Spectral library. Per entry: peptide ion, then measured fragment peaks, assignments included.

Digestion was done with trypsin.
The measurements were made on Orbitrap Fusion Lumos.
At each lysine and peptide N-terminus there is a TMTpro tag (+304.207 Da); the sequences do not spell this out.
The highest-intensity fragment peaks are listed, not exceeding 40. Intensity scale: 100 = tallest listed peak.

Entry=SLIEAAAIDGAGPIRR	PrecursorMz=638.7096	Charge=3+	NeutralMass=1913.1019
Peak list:
[175.119]=13.6 (y1)
[226.822]=23.4
[287.661]=5.8
[296.174]=5.7
[296.196]=6.4
[296.665]=6.5
[305.214]=6.3 (whole tag)
[351.690]=25.9
[360.696]=28.1
[363.722]=100.0 (y7(2+))
[374.232]=16.2
[396.214]=49.7
[409.751]=19.5
[445.267]=6.6
[451.321]=7.6
[452.755]=6.2
[491.278]=8.1
[505.330]=14.0 (b2)
[552.323]=7.6
[570.334]=7.0
[574.315]=6.1
[584.333]=11.2 (y12(2+))
[592.327]=8.9
[618.414]=20.1 (b3)
[709.410]=11.8 (y7-NH3)
[720.384]=23.4
[726.435]=31.5 (y7)
[747.456]=25.9 (b4)
[791.421]=87.6
[818.494]=13.8 (b5)
[824.436]=16.2 (y8-NH3)
[876.991]=19.6
[877.989]=25.1
[878.994]=25.7
[880.000]=41.5
[889.532]=11.9 (b6)
[904.505]=32.0
[937.519]=8.8 (y9-NH3)
[960.567]=14.7 (b7)
[1188.678]=11.1 (b9)
END
How sure: almost certain, 99%

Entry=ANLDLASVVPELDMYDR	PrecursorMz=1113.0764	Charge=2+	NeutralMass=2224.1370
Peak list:
[175.118]=35.7 (y1)
[226.813]=24.0
[226.829]=33.4
[230.169]=10.0
[305.213]=11.2 (whole tag)
[348.254]=14.7 (a1)
[376.250]=41.5 (b1)
[455.210]=9.0 (int. PELD)
[490.293]=31.1 (b2)
[575.380]=11.4 (a3)
[584.247]=100.0 (y4)
[603.377]=22.0 (b3)
[632.290]=18.2
[707.352]=10.1
[718.403]=92.3 (b4)
[812.355]=27.0 (y6)
[831.487]=38.3 (b5)
[840.471]=10.2
[902.524]=44.3 (b6)
[971.543]=19.3 (b7-H2O)
[989.553]=31.7 (b7)
[1021.428]=9.2 (y8-NH3)
[1038.452]=88.7 (y8)
[1070.611]=34.2 (b8-H2O)
[1088.619]=21.2 (b8)
[1104.064]=19.4 (precursor-H2O(2+))
[1137.519]=35.4 (y9)
[1187.692]=42.3 (b9)
[1236.593]=15.3 (y10)
[1323.624]=34.8 (y11)
[1394.658]=29.7 (y12)
[1507.742]=67.4 (y13)
[1622.772]=21.6 (y14)
[1849.903]=18.9 (y16)
[1995.965]=9.3
[2052.984]=11.1
[2063.996]=19.4
[2066.004]=24.9
[2068.019]=40.3
[2070.019]=61.0
END
How sure: almost certain, 99%

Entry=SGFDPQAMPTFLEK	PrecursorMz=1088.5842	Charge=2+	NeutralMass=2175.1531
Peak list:
[118.843]=3.7
[159.329]=3.5
[181.184]=4.1
[226.818]=62.4
[226.834]=8.0
[230.169]=9.8
[297.155]=5.5 (int. PQA)
[305.213]=5.5 (whole tag)
[392.247]=6.4 (b1)
[449.268]=5.2 (b2)
[451.320]=27.0 (y1)
[477.046]=5.0
[580.362]=15.2 (y2)
[596.336]=7.3 (b3)
[641.317]=4.0
[693.448]=8.2 (y3)
[711.362]=100.0 (b4)
[745.405]=4.1
[840.514]=10.0 (y4)
[884.501]=6.1
[936.480]=11.2 (b6)
[948.352]=4.3
[1007.512]=15.2 (b7)
[1008.514]=16.0 (b7 isotope)
[1038.614]=37.1 (y6)
[1039.616]=38.2 (y6 isotope)
[1080.078]=8.7 (precursor-NH3(2+))
[1110.554]=5.8 (a8)
[1138.550]=12.3 (b8)
[1139.557]=17.8
[1169.655]=6.7 (y7)
[1240.703]=7.2 (y8)
[1311.687]=6.2
[1465.808]=19.6 (y10)
[1466.804]=27.7 (y10 isotope)
[1483.493]=5.7
[1834.568]=4.7
[2022.016]=7.2
END
How sure: almost certain, 99%

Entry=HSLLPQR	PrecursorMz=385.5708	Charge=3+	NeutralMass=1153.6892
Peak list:
[110.071]=26.3 (H immonium)
[175.119]=26.0 (y1)
[207.643]=39.0
[221.640]=38.4 (b1(2+))
[226.119]=8.9 (int. PQ)
[226.822]=27.6
[251.159]=12.0
[256.151]=25.1 (b2-H2O(2+))
[265.157]=29.3 (b2(2+))
[284.171]=5.8
[286.150]=7.6 (y2-NH3)
[298.696]=29.4
[303.177]=7.4 (y2)
[305.215]=19.8 (whole tag)
[307.702]=13.4
[312.694]=11.1 (b3-H2O(2+))
[321.700]=7.9 (b3(2+))
[376.253]=7.7
[383.203]=24.5 (y3-NH3)
[400.230]=100.0 (y3)
[406.263]=9.8
[414.280]=10.6 (a1)
[419.257]=10.2
[430.277]=12.6
[442.274]=27.3 (b1)
[451.320]=26.3
[477.300]=9.1
[489.300]=9.1
[507.311]=14.4
[509.291]=6.1
[511.294]=17.5 (b2-H2O)
[513.314]=37.9 (y4)
[529.306]=35.3 (b2)
[550.388]=6.9
[567.337]=10.2
[590.385]=8.2
[624.379]=5.0 (b3-H2O)
[626.399]=15.3 (y5)
[642.390]=6.5 (b3)
[713.431]=21.0 (y6)
END
How sure: almost certain, 99%